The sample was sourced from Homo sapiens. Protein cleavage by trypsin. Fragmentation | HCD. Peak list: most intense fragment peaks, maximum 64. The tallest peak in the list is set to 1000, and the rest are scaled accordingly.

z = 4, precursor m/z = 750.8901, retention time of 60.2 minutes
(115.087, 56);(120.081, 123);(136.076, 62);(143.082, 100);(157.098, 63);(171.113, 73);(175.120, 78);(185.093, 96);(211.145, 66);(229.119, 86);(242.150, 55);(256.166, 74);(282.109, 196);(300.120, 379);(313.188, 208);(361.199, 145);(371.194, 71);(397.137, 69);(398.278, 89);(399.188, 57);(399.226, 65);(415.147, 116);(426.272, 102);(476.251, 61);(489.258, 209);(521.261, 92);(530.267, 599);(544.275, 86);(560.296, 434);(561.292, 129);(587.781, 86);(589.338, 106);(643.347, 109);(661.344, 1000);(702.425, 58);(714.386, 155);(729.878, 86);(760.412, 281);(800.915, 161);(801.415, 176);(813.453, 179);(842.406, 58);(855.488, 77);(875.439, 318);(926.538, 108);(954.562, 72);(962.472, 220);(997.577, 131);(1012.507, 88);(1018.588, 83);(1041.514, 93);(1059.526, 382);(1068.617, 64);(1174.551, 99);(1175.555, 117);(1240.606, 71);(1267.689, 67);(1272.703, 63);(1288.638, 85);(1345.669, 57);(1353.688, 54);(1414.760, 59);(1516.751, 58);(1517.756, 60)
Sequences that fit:
1. AAIGLYLWEHIFEGLLDPSDVTAQWR (99%)
Chemical formula: C141H206N34O39; Precursor error: +4.4 ppm; Explained intensity: 76%; Backbone bonds with an ion: 19 of 25; Species: Homo sapiens
Explained peaks: 115.09 [a2], 120.08 [imm F], 136.08 [imm Y], 143.08 [b2], 157.10 [internal PS-CO], 171.11 [internal IG], 175.12 [y1], 185.09 [internal PS], 229.12 [internal LD], 242.15 [internal AIG], 256.17 [b3], 282.11 [internal DPS-H2O], 300.12 [internal DPS], 313.19 [b4], 361.20 [y2], 398.28 [a5], 399.19 [internal PSDV], 399.23 [internal GLLD], 415.15 [internal DPSD], 426.27 [b5], 489.26 [y3], 521.26 [y9-H2O++], 530.27 [y9++], 560.30 [y4], 587.78 [y10++], 589.34 [b6], 661.34 [y5], 702.43 [b7], 760.41 [y6], 800.92 [b14++], 801.42 [b14++ isotope], 875.44 [y7], 962.47 [y8], 1041.51 [y9-H2O], 1059.53 [y9], 1174.55 [y10], 1175.56 [y10 isotope], 1267.69 [b11], 1414.76 [b12]